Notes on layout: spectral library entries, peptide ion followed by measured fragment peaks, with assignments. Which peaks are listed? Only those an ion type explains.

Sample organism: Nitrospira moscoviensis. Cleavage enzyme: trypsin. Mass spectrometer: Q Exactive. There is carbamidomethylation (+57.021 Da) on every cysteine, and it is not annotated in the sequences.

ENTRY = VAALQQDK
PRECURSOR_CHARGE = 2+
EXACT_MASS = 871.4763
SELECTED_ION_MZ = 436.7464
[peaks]
72.082	1000 imm V
84.045	26 imm Q-NH3
84.082	73 imm K-NH3
86.097	391 imm L/I
101.072	54 imm Q
115.087	31 int. AA-CO
129.103	97 y1-H2O
130.087	18 y1-NH3
143.081	23 int. AA
143.118	380 a2
147.113	47 y1
157.134	60 int. AL-CO
171.113	289 b2
185.129	38 int. AL
242.151	97 b3
244.095	16 int. QD
257.125	24 int. QQ
262.142	39 y2
313.188	18 int. ALQ
372.150	25 int. QQD
372.190	37 y3-H2O
373.173	57 y3-NH3
390.197	65 y3
500.245	31 y4-H2O
501.230	61 y4-NH3
518.258	51 y4
631.345	68 y5
702.379	103 y6
773.412	47 y7
Chance of being right: 99%

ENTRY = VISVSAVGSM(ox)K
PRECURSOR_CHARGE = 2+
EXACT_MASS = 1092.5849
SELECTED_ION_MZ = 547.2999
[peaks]
84.082	349 imm K-NH3
86.097	1000 imm L/I
101.108	14 imm K
129.103	538 y1-H2O
130.087	169 y1-NH3
131.082	15 int. SA-CO
141.067	16 int. SA-H2O
147.113	219 y1
159.077	58 int. SA
159.113	102 int. SV-CO
169.097	52 int. SV-H2O
185.165	855 a2
187.108	75 int. SV
201.124	26 int. IS
213.160	235 b2
258.146	20 int. VSA
274.141	27 int. SVS
282.182	129 b3-H2O
294.149	46 y2
300.194	68 b3
317.183	24 y3-CH4SO
345.178	25 int. SVSA
374.205	84 y4-CH4SO
381.181	44 y3
420.192	27 y4-H2O
438.203	103 y4
473.273	54 y5-CH4SO
537.269	43 y5
544.312	39 y6-CH4SO
608.309	35 y6
631.344	124 y7-CH4SO
695.340	99 y7
794.406	20 y8
817.443	200 y9-CH4SO
881.444	112 y9
Chance of being right: 99%

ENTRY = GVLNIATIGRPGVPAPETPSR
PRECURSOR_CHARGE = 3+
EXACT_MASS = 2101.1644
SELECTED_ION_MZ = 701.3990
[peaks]
157.097	218 b2
158.093	91 y1-NH3
175.120	486 y1
270.181	162 b3
342.179	116 y3-NH3
343.677	65 y6++
359.205	96 y3
384.225	155 b4
460.252	322 y4
480.282	89 b5-NH3
497.310	96 b5
660.856	182 y13++
686.348	195 y6
717.400	128 y14++
717.904	142 y14++ isotope
757.381	88 y7
767.925	417 y15++
794.431	99 y16-H2O++
803.442	1000 y16++
854.443	271 y8
859.983	228 y17++
917.003	301 y18++
1107.585	311 y11
Chance of being right: 99%

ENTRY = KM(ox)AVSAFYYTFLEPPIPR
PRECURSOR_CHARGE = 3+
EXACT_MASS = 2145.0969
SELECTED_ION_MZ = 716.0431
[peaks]
158.093	18 y1-NH3
171.113	16 int. AV
175.120	98 y1
183.150	61 int. PI-CO
195.113	26 int. PP
211.144	19 int. PI
212.139	48 b2-CH4SO
215.139	18 int. LE-CO
221.129	51 int. TF-CO
233.166	58 int. FL-CO
237.124	17 int. YT-CO
241.658	18 y4++
243.134	32 int. LE
247.108	61 int. YT-H2O
249.124	45 int. TF
255.146	79 y2-NH3
261.161	35 int. FL
265.119	22 int. YT
272.172	157 y2
283.144	25 int. FY-CO
290.186	89 y5++
306.147	37 int. SAF
308.198	78 int. PPI
311.138	26 int. FY
318.148	26 int. M(ox)AV
362.208	18 int. TFL
446.245	26 b4
482.310	126 y4
562.338	74 y5-NH3
579.363	1000 y5
604.317	57 b6
687.385	35 b7-CH4SO
690.399	45 y6-H2O
708.404	146 y6
751.383	189 b7
821.490	150 y7
850.447	54 b8-CH4SO
914.447	151 b8
968.557	100 y8
1069.609	76 y9
1160.549	61 b10-H2O
1178.557	20 b10
Chance of being right: 99%

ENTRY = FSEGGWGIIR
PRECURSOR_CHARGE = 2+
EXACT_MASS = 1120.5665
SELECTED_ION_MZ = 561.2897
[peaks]
84.045	75 imm E-H2O
86.097	292 imm L/I
102.056	132 imm E
112.087	13 imm R-NH3
120.081	1000 imm F
143.118	21 int. GI-CO
158.093	18 y1-NH3
159.077	11 int. EG-CO
159.092	84 imm W
169.061	13 int. EG-H2O
171.113	13 int. GI
175.119	155 y1
187.072	12 int. EG
189.089	34 int. SE-CO
199.072	34 int. SE-H2O
207.113	216 a2
217.082	19 int. SE
217.099	124 b2-H2O
235.108	364 b2
244.110	12 int. GW
271.177	35 y2-NH3
274.105	14 int. SEG
288.204	58 y2
346.141	18 b3-H2O
358.151	20 int. GGWG
401.287	18 y3
441.283	13 y4-NH3
458.310	115 y4
644.390	52 y5
701.410	63 y6
741.408	10 y7-NH3
758.433	218 y7
869.461	24 y8-H2O
887.476	136 y8
974.507	101 y9
Chance of being right: 99%